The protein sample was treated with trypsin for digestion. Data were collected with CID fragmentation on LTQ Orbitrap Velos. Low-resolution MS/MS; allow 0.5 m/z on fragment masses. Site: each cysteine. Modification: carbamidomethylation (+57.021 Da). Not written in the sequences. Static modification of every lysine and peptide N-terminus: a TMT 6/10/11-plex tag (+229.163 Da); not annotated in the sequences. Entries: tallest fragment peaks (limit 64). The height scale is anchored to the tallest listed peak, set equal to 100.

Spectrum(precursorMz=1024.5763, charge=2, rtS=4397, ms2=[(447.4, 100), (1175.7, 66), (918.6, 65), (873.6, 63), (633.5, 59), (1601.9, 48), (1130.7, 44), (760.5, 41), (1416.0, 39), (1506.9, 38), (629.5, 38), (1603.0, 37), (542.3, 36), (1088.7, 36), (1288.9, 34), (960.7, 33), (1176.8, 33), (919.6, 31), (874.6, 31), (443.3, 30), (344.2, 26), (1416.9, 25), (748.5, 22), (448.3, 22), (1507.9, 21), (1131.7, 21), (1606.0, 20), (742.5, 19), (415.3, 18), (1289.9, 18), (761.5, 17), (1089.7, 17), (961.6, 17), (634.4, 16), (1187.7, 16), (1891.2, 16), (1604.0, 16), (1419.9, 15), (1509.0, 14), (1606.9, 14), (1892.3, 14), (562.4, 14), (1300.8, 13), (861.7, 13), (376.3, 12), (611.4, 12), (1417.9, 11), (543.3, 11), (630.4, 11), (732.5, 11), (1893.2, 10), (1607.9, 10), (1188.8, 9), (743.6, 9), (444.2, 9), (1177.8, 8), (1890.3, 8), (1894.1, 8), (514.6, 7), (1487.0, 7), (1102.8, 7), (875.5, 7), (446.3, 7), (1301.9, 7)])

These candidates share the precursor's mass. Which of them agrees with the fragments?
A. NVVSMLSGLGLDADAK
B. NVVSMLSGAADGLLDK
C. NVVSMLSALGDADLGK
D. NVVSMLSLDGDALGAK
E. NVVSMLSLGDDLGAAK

Select A (NVVSMLSGLGLDADAK). Matched b and y ions per candidate: 26 for A, 14 for B, 15 for C, 17 for D and 18 for E.

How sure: 0.99
Explained peaks: 344.2 = b1, 376.3 = y1, 415.3 = a2, 443.3 = b2, 444.2 = b2 isotope, 447.4 = y2, 448.3 = y2 isotope, 514.6 = a3, 542.3 = b3, 543.3 = b3 isotope, 562.4 = y3, 611.4 = b4-H2O, 629.5 = b4, 630.4 = b4 isotope, 633.5 = y4, 634.4 = y4 isotope, 732.5 = a5, 742.5 = b5-H2O, 743.6 = b5-H2O isotope, 748.5 = y5, 760.5 = b5, 761.5 = b5 isotope, 861.7 = y6, 873.6 = b6, 874.6 = b6 isotope, 918.6 = y7, 919.6 = y7 isotope, 960.7 = b7, 961.6 = b7 isotope, 1088.7 = y9, 1089.7 = y9 isotope, 1102.8 = a9, 1130.7 = b9, 1131.7 = b9 isotope, 1175.7 = y10, 1176.8 = y10 isotope, 1187.7 = b10, 1188.8 = b10 isotope, 1288.9 = y11, 1289.9 = y11 isotope, 1300.8 = b11, 1301.9 = b11 isotope, 1416.0 = b12, 1416.9 = b12 isotope, 1419.9 = y12, 1487.0 = b13, 1506.9 = y13, 1507.9 = y13 isotope, 1601.9 = b14, 1603.0 = b14 isotope, 1606.0 = y14, 1606.9 = y14 isotope